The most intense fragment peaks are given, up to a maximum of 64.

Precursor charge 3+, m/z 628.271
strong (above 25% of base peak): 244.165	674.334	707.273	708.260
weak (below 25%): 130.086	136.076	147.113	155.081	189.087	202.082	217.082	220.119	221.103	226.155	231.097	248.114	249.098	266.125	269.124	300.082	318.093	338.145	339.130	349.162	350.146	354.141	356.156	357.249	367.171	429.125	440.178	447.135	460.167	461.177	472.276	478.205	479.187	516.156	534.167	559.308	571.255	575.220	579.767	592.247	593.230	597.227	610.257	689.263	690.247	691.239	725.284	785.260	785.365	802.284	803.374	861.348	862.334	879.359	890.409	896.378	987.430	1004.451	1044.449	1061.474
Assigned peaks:
ion	m/z
y1-NH3	130.086
y1	147.113
int. PG	155.081
int. SE-CO	189.087
int. NS	202.082
int. SE	217.082
y2-H2O	226.155
int. TE	231.097
y2	244.165
b2-H2O	248.114
b2-NH3	249.098
b2	266.125
int. PGN	269.124
int. DSD-H2O	300.082
int. DSD	318.093
b3-H2O	349.162
b3-NH3	350.146
b6-H2O 2+	354.141
int. PGNS	356.156
y3	357.249
b3	367.171
b8 2+	440.178
int. EDSD	447.135
int. TEND	460.167
y4	472.276
b4-H2O	478.205
b4-NH3	479.187
y5	559.308
y11-NH3 2+	571.255
y11 2+	579.767
b5-H2O	592.247
b5-NH3	593.230
b5	610.257
y6	674.334
b6-H2O	707.273
b6-NH3	708.260
b6	725.284
y7-H2O	785.365
y7	803.374
b8-H2O	861.348
b8-NH3	862.334
b8	879.359
y8	890.409
y9-NH3	987.430
y9	1004.451
y10-NH3	1044.449
y10	1061.474
Proposed sequence: QHTENDPGNSEDSDIPK (99%)
Molecular formula: C75H115N23O34 | Calculated mass: 1881.7977 Da | Intensity explained: 85% | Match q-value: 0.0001 | Protein match: Thioredoxin-like 1 (TXNL1, A0A671V7N9) | Position in protein: 105-121 | Protein's organism: Sparus aurata

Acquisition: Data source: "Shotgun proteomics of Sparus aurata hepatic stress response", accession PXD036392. Sample source (organism): Sparus aurata. Experimental condition: material: liver; trial: overcrowding; time: 54 days. Digestion protease: trypsin. Recorded on Q Exactive.